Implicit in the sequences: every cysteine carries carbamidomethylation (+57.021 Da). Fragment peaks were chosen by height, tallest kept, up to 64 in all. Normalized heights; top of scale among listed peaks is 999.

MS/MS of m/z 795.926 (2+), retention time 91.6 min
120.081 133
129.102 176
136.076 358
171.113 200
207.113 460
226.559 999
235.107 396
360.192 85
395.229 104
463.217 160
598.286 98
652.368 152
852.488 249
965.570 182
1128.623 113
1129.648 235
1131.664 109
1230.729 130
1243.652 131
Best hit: AYIDYITVSGITFK
P(correct): 0.99
Modified residues: none
Formula: C76H115N15O22
Calculated mass: 1589.8341 Da
Share of listed intensity explained: 63%
Residues the ladder does not order: A1-Y2, T7-V8, S9-I11, T12-K14
Marked peaks:
120.081 133 imm. F
129.102 176 y1-H2O
136.076 358 imm. Y
171.113 200 internal GI
207.113 460 a2
226.559 999 unassigned
235.107 396 b2
360.192 85 unassigned
395.229 104 y3
463.217 160 b4
598.286 98 unassigned
652.368 152 y6
852.488 249 y8
965.570 182 y9
1128.623 113 y10
1129.648 235 unassigned
1131.664 109 unassigned
1230.729 130 unassigned
1243.652 131 y11

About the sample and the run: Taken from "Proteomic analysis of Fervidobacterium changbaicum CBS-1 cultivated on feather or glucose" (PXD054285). The analysed material came from Fervidobacterium changbaicum. Recorded for this sample: strain: CBS-1; genome: CP026721. The digest was prepared with trypsin. Instrument: Orbitrap Exploris 480.